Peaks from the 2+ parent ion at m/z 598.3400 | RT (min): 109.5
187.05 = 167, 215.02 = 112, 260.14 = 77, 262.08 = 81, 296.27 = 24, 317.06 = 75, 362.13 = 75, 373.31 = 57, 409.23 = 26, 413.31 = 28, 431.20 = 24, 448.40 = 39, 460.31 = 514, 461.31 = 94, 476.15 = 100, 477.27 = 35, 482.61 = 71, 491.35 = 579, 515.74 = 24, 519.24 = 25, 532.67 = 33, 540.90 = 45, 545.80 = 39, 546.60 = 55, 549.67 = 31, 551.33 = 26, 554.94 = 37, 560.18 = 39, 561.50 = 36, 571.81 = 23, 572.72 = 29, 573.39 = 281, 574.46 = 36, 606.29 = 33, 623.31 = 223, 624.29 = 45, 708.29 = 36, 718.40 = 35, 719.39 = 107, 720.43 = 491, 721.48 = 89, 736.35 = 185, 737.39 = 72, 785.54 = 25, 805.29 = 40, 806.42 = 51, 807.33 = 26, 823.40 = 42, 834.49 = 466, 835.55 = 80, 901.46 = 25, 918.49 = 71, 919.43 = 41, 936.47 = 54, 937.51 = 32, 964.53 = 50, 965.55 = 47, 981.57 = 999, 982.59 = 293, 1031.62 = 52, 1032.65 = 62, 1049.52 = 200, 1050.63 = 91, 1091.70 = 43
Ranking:
1. DVFNFISIIK (near certain)
Precursor mass error: +0.5 ppm | Bonds covered: 9 of 9 | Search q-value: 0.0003 | Protein: DNA ligase (ligA, Q601T8) | Measured neutral mass: 1194.665 Da | Stretches of unproven order: none
Explained peaks:
a2: 187.05
b2: 215.02
y2: 260.14
b3: 362.13
y3: 373.31
y4: 460.31
y4 isotope: 461.31
b4: 476.15
b4 isotope: 477.27
y8++: 491.35
y9++: 540.90
y5: 573.39
y5 isotope: 574.46
b5-NH3: 606.29
b5: 623.31
b5 isotope: 624.29
b6-H2O: 718.40
b6-NH3: 719.39
y6: 720.43
y6 isotope: 721.48
b6: 736.35
b6 isotope: 737.39
b7-H2O: 805.29
b7-NH3: 806.42
b7-NH3 isotope: 807.33
b7: 823.40
y7: 834.49
y7 isotope: 835.55
b8-H2O: 918.49
b8: 936.47
b8 isotope: 937.51
y8-NH3: 964.53
y8: 981.57
y8 isotope: 982.59
b9-H2O: 1031.62
b9: 1049.52
b9 isotope: 1050.63

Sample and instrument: The study covers Mesomycoplasma hyopneumoniae 232 and Mycoplasma feriruminatoris. Recorded for this sample: strain: 232; material: cells; medium: Hayflick medium without glucose with 0.5% sodium pyruvate; time: 48 h growth. Peptides were generated by digestion with trypsin. Instrument and fragmentation method: LTQ Orbitrap Velos, CID. Fragment tolerance: 0.5 m/z.